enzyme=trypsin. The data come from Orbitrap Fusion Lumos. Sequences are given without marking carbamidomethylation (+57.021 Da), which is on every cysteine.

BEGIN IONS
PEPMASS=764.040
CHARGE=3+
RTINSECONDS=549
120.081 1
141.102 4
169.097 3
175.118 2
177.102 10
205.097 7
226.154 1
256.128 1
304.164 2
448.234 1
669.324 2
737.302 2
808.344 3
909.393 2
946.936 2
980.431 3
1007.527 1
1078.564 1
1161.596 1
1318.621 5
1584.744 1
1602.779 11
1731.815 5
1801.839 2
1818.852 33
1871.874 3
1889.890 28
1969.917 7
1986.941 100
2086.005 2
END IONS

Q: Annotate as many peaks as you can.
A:
ion	m/z
imm F	120.081
internal PA-CO	141.102
internal PA	169.097
y1	175.118
a2	177.102
b2	205.097
internal PAS	256.128
b3	304.164
y3	448.234
y5	737.302
y6	808.344
y7	909.393
y8	980.431
y11	1318.621
y13-H2O	1584.744
y13	1602.779
y14	1731.815
y15-NH3	1801.839
y15	1818.852
y16-H2O	1871.874
y16	1889.890
y17-NH3	1969.917
y17	1986.941
y18	2086.005

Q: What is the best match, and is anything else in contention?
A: {"GFVPASEQRPLQATACECLR": 0.99}

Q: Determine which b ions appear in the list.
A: b2 and b3.